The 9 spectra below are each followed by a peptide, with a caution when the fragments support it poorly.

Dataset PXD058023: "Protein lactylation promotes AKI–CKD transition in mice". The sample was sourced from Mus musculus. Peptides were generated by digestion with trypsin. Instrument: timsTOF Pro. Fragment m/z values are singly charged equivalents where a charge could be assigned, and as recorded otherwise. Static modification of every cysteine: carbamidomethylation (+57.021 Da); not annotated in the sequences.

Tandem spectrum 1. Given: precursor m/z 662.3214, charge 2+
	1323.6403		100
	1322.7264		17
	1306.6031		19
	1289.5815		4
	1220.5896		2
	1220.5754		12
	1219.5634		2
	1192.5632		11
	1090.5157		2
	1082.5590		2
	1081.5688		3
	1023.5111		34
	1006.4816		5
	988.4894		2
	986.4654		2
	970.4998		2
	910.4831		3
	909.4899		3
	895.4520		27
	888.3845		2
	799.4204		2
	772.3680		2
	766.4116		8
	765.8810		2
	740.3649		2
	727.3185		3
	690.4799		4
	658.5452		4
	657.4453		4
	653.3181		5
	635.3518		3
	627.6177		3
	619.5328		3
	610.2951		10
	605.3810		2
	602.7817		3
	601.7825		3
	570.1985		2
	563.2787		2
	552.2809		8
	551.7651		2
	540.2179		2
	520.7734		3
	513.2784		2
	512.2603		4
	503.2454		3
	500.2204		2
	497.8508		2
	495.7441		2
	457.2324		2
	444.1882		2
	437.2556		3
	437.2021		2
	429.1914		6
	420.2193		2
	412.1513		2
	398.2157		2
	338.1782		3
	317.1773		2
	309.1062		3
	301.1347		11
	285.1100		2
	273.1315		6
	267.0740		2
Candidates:
1. NWQEK[hydroxyisobutyryl]DVYR	90%
Error: +2.1 ppm
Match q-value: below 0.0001
Protein: Hyaluronidase-2 (Hyal2, O35632)
Taxon: Mus musculus
Order not shown by the fragments: N1-W2, Y8-R9
Ion assignments: 273.1315 [a2], 301.1347 [b2], 338.1782 [y2], 420.2193 [y3-NH3], 429.1914 [b3], 437.2556 [y3], 444.1882 [int(WQE)], 512.2603 [y7^2], 540.2179 [b4-H2O], 552.2809 [y4], 653.3181 [precursor-H2O^2], 766.4116 [y5], 772.3680 [b5], 895.4520 [y6], 986.4654 [b7], 1006.4816 [y7-NH3], 1023.5111 [y7], 1192.5632 [y8-NH3], 1323.6403 [precursor]

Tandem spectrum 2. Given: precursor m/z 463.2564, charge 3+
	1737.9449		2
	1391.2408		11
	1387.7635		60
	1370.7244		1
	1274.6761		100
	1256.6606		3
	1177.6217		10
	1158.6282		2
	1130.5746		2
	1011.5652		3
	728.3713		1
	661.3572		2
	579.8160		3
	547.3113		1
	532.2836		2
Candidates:
1. IPTRPFEEGK[hydroxyisobutyryl]K	35%
2. something unlisted	65%
Ion assignments: 547.3113 [y4], 728.3713 [int(PTRPFE)], 1177.6217 [y9], 1256.6606 [y10-H2O], 1274.6761 [y10], 1387.7635 [precursor]

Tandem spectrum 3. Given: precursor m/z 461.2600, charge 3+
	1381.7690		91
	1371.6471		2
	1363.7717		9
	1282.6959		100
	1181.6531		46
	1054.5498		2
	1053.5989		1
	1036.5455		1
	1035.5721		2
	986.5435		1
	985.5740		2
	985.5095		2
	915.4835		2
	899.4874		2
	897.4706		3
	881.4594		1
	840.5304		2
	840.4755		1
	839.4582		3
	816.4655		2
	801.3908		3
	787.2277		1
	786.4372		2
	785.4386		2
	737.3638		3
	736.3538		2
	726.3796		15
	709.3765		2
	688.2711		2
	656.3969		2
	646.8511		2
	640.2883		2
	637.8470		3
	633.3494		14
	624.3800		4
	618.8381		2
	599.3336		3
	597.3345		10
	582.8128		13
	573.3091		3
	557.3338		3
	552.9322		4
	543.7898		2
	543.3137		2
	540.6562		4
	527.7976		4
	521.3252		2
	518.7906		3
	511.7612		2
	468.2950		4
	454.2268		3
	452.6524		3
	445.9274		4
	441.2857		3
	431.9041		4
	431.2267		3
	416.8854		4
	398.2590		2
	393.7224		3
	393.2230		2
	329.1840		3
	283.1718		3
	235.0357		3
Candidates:
1. VTQK[hydroxyisobutyryl]LEEALHK	85%
2. something unlisted	15%
Error: -2.2 ppm
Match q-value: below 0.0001
Protein: Sorting nexin-18 (Snx18, Q91ZR2)
Taxon: Mus musculus
Order not shown by the fragments: L9-K11
Ion assignments: 329.1840 [b3], 393.2230 [b6^2], 468.2950 [y4], 518.7906 [y8-NH3^2], 543.3137 [b4], 582.8128 [y9-NH3^2], 597.3345 [y5], 656.3969 [b5], 726.3796 [y6], 785.4386 [b6], 839.4582 [y7], 985.5095 [b8], 1035.5721 [y8-H2O], 1053.5989 [y8], 1181.6531 [y9], 1282.6959 [y10], 1381.7690 [precursor]

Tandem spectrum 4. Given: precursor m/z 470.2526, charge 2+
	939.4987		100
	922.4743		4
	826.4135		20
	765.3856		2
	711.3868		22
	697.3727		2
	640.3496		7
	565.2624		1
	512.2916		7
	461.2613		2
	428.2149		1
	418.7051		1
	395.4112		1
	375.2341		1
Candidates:
1. IDAQHK[Lactyl]R	90%
Error: -2.9 ppm
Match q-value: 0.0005
Protein: Propionyl-CoA carboxylase beta chain, mitochondrial (Pccb, Q99MN9)
Taxon: Mus musculus
Order not shown by the fragments: none
Ion assignments: 375.2341 [y2], 428.2149 [b4], 512.2916 [y3], 640.3496 [y4], 711.3868 [y5], 765.3856 [b6], 826.4135 [y6], 939.4987 [precursor]

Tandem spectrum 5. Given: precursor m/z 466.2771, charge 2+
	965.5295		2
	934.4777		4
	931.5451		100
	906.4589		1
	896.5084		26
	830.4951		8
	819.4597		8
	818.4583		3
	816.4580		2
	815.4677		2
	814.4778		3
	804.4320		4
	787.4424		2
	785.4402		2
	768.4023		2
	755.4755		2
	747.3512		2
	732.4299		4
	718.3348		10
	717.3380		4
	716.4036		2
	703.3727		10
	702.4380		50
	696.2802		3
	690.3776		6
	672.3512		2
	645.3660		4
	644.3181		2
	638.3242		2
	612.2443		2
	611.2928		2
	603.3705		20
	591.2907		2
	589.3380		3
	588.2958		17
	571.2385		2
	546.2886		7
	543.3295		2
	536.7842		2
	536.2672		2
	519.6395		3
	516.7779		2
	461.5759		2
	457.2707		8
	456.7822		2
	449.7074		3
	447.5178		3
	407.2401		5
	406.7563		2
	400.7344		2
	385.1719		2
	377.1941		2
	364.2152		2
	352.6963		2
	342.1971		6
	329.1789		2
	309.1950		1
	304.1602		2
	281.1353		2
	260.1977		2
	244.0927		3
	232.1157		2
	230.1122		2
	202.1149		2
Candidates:
1. TQVK[hydroxyisobutyryl]ELK	50%
2. TQVETLLK	35%
More than one sequence is compatible with the scan.
Ion assignments, assuming the first: 202.1149 [a2], 230.1122 [b2], 260.1977 [y2], 329.1789 [b3], 407.2401 [y6-NH3^2], 457.2707 [precursor-H2O^2], 603.3705 [y4], 672.3512 [b5], 702.4380 [y5], 768.4023 [b6-NH3], 785.4402 [b6], 830.4951 [y6], 931.5451 [precursor]

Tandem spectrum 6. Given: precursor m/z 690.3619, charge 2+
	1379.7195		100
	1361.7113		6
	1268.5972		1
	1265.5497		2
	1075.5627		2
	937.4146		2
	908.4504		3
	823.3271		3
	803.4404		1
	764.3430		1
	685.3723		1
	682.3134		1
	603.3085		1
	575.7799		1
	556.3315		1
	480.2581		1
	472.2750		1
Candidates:
1. EKK[hydroxyisobutyryl]ELADSFAR	20%
2. EK[hydroxyisobutyryl]KELADSFAR	15%
3. something unlisted	65%
The fragments leave the site open.
Ion assignments, assuming the first: 472.2750 [b3], 480.2581 [y4], 603.3085 [b10^2], 908.4504 [y8], 1379.7195 [precursor]

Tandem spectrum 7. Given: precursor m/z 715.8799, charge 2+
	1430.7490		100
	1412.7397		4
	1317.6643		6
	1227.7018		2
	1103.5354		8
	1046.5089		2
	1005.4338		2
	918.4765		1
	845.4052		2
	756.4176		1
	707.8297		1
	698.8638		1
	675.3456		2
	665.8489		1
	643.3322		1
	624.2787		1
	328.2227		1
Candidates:
1. IK[hydroxyisobutyryl]GEELSEANVR	40%
2. something unlisted	60%
Ion assignments: 328.2227 [b2], 643.3322 [b5], 675.3456 [y6], 756.4176 [b6], 1046.5089 [y9], 1103.5354 [y10], 1317.6643 [y11], 1430.7490 [precursor]

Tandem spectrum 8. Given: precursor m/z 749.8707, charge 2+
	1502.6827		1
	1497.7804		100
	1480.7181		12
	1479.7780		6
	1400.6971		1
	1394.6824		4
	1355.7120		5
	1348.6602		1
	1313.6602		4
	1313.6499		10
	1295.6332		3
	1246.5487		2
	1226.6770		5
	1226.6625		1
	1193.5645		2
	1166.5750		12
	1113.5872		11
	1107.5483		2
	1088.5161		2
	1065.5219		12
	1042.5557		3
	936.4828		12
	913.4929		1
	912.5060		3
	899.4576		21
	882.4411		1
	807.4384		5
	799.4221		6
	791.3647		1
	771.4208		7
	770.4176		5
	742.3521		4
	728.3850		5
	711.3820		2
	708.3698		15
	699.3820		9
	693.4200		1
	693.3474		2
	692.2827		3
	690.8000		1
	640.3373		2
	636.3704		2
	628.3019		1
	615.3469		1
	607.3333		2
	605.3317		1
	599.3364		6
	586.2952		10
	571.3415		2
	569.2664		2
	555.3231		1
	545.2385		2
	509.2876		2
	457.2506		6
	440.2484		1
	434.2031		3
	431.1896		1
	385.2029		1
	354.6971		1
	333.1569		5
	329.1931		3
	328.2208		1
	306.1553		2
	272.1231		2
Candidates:
1. NAFTEEVTK[hydroxyisobutyryl]SMR	90%
Error: +9.0 ppm
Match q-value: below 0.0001
Protein: Dehydrogenase/reductase SDR family member 7 (Dhrs7, Q9CXR1)
Taxon: Mus musculus
Order not shown by the fragments: N1-A2, K9-S10, M11-R12
Ion assignments: 306.1553 [y2], 333.1569 [b3], 434.2031 [b4], 545.2385 [b5-H2O], 607.3333 [y4], 692.2827 [b6], 708.3698 [y5], 791.3647 [b7], 807.4384 [y6], 936.4828 [y7], 1065.5219 [y8], 1088.5161 [b9-H2O], 1166.5750 [y9], 1193.5645 [b10], 1295.6332 [y10-H2O], 1313.6499 [y10]

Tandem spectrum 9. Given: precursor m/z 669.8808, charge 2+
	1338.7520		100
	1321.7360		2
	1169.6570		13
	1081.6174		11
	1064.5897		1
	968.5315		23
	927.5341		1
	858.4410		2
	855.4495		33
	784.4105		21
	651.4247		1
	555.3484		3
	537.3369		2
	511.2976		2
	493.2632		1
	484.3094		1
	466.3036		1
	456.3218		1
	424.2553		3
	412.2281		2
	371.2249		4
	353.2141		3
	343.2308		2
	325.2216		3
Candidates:
1. GLSILALCVHQK	99%
Error: -1.4 ppm
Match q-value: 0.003
Protein: Transcobalamin-2 (Tcn2, O88968)
Taxon: Mus musculus
Cleavage: one end was not made by the enzyme
Order not shown by the fragments: G1-S3, L7-C8, Q11-K12
Ion assignments: 343.2308 [a4], 353.2141 [b4-H2O], 371.2249 [b4], 412.2281 [y3], 466.3036 [b5-H2O], 484.3094 [b5], 511.2976 [y4], 537.3369 [b6-H2O], 555.3484 [b6], 784.4105 [y6], 855.4495 [y7], 927.5341 [b9], 968.5315 [y8], 1064.5897 [b10], 1081.6174 [y9], 1338.7520 [precursor]